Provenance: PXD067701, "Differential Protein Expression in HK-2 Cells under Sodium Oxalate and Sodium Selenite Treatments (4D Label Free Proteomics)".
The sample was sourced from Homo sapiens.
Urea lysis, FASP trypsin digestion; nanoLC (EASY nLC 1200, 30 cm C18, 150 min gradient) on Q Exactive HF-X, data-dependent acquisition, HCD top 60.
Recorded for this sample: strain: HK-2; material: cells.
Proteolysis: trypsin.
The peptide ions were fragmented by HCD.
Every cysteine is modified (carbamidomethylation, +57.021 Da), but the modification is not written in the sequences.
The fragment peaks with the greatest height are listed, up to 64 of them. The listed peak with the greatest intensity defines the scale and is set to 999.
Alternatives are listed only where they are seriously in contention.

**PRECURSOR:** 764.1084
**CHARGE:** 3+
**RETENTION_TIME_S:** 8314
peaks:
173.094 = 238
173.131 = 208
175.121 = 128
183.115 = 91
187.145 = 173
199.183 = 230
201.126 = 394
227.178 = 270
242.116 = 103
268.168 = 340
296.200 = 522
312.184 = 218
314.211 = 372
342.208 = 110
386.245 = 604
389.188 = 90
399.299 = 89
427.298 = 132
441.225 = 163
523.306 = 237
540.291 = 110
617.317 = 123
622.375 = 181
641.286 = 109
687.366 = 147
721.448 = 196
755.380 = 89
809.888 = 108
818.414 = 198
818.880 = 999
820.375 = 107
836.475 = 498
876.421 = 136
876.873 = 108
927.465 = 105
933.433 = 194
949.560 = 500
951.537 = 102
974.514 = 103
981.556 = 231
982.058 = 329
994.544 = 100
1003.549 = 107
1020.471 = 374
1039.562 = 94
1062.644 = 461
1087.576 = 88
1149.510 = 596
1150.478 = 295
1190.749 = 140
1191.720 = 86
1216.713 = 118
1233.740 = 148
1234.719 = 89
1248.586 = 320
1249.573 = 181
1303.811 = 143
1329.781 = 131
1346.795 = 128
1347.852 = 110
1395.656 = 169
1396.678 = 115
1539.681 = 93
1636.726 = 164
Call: unknown
Observed mass: 2289.303 Da